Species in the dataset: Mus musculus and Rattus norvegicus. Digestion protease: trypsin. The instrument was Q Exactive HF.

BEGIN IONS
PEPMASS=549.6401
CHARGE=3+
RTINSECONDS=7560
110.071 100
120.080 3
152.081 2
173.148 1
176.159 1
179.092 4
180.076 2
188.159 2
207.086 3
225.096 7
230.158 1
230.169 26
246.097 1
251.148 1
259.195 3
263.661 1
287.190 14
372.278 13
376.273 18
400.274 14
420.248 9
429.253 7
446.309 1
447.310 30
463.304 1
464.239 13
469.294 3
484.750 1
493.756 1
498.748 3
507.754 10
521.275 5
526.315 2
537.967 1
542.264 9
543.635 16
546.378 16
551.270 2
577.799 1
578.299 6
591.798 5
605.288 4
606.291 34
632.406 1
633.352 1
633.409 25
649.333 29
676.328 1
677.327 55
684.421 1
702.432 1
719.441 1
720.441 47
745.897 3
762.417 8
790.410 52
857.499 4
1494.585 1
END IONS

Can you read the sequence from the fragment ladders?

Precursor m/z 549.6401 at 3+ works out to 1645.898 Da neutral mass.

y ladder as read from the C-terminus, with water plus a proton (19.018) as the base:
y1 376.273: +357.255 = K(+229.16)
y2 447.310: +71.037 = A
y3 546.378: +99.068 = V
y4 633.409: +87.031 = S
y5 720.441: +87.032 = S
y6 857.499: +137.058 = H
Between the last y ion and the whole peptide (MH+): 789.41 = unidentified residues

b series (read from the N-terminus; start 1.007, a proton):
b1 287.190: +286.183 = G with the terminal +229.16
b2 400.274: +113.084 = L/I
b4 606.291: +206.017 = a gap that could be C(+45.99) + G
b5 677.327: +71.036 = A
b6 790.410: +113.083 = L/I

Putting the steps together: (+229.16)-GL<206.017>ALHSSVAK(+229.16). This is not a full sequence. L is written for L/I.

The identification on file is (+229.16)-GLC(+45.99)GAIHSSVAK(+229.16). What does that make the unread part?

C(+45.99)G accounts for the 206.017 gap (calc. 206.018).
Calculated mass 1645.905 Da; observed 1645.898 Da.

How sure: almost certain, 99%
Ion assignments: imm. H at 110.071 | HS-H2O internal at 207.086 | HS internal at 225.096 | tag ion at 230.169 | IH internal at 251.148 | a1 at 259.195 | b1 at 287.190 | a2 at 372.278 | y1 at 376.273 | b2 at 400.274 | y6-H2O++ at 420.248 | y6++ at 429.253 | y2 at 447.310 | b7++ at 464.239 | b8-H2O++ at 498.748 | b8++ at 507.754 | a3 at 521.275 | b9-H2O++ at 542.264 | precursor-H2O+++ at 543.635 | y3 at 546.378 | b9++ at 551.270 | a4 at 578.299 | b10-H2O++ at 591.798 | b4 at 606.291 | y4 at 633.409 | a5 at 649.333 | b5 at 677.327 | y5-H2O at 702.432 | y5 at 720.441 | a6 at 762.417 | b6 at 790.410 | y6 at 857.499